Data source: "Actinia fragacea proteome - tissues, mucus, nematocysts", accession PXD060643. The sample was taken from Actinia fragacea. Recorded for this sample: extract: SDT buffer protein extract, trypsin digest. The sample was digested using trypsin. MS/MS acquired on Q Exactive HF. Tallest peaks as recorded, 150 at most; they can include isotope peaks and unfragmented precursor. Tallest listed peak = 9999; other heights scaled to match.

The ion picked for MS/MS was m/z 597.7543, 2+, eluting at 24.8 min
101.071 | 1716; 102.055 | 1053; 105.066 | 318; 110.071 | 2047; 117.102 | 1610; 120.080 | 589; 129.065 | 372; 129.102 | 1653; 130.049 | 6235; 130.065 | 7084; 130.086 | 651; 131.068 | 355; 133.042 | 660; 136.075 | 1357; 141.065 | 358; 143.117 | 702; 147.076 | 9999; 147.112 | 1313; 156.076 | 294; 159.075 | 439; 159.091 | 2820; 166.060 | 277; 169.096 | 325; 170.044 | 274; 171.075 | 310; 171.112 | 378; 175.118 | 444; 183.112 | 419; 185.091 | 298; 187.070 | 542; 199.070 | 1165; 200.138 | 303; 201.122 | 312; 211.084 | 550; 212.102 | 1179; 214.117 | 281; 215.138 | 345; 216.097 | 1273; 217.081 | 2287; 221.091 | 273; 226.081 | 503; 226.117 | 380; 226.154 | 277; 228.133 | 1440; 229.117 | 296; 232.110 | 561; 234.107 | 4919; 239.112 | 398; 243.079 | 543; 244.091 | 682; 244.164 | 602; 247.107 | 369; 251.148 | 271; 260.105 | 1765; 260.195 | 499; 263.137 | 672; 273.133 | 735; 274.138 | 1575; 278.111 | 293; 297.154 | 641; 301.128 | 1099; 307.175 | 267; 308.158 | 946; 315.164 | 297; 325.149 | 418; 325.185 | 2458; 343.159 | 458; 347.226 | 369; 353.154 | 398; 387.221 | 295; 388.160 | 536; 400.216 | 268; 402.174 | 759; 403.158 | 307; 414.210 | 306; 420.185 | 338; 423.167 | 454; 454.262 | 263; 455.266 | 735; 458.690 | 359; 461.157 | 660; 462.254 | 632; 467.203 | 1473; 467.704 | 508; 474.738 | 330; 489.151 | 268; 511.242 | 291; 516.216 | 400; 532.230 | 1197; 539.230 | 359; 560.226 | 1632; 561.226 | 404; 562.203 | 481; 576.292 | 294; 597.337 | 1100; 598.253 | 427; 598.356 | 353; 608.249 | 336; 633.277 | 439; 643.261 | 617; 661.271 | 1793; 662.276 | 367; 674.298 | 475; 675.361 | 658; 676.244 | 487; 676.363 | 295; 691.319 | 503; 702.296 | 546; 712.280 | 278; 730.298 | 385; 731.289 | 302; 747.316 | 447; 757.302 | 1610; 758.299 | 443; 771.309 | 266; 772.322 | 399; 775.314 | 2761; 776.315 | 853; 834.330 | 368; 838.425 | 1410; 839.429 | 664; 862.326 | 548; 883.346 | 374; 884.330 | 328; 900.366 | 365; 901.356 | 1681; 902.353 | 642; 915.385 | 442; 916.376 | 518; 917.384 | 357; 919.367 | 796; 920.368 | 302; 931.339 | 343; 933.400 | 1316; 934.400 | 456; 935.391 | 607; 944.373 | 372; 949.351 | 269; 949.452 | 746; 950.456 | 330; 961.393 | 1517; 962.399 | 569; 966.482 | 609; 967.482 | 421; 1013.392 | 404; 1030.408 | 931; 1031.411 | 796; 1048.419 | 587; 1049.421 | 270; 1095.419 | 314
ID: VC[+57.0215]YHTNWSQ (firm)
Modified residues: carbamidomethylation on C2
Cleavages seen: 8 of 8
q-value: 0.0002
Measured neutral mass: 1193.494 Da
Peptide ends: one end was not made by the enzyme
Residues the ladder does not order: none
Peak assignments: 147.076 -> y1; 234.107 -> y2; 420.185 -> y3; 935.391 -> y7; 1095.419 -> y8; 260.105 -> b2; 423.167 -> b3; 560.226 -> b4; 661.271 -> b5; 775.314 -> b6; 388.160 -> b6^2+; 961.393 -> b7; 1048.419 -> b8; 129.065 -> y1-18; 130.049 -> y1-17; 216.097 -> y2-18; 217.081 -> y2-17; 402.174 -> y3-18; 403.158 -> y3-17; 516.216 -> y4-18; 643.261 -> b5-18; 757.302 -> b6-18; 944.373 -> b7-17; 1030.408 -> b8-18; 232.110 -> a2; 532.230 -> a4; 633.277 -> a5; 747.316 -> a6; 933.400 -> a7; 239.112 -> int. HT; 273.133 -> int. YH-28; 301.128 -> int. YH; 353.154 -> int. HTN; 461.157 -> int. C[+57.0215]YH; 539.230 -> int. HTNW; 562.203 -> int. C[+57.0215]YHT; 101.071 -> immonium Q; 110.071 -> immonium H; 133.042 -> immonium C(cam); 136.075 -> immonium Y; 159.091 -> immonium W; 561.226 -> b4 iso1; 662.276 -> b5 iso1; 758.299 -> b6-18 iso1; 776.315 -> b6 iso1; 934.400 -> a7 iso1; 962.399 -> b7 iso1; 1031.411 -> b8-18 iso1; 1049.421 -> b8 iso1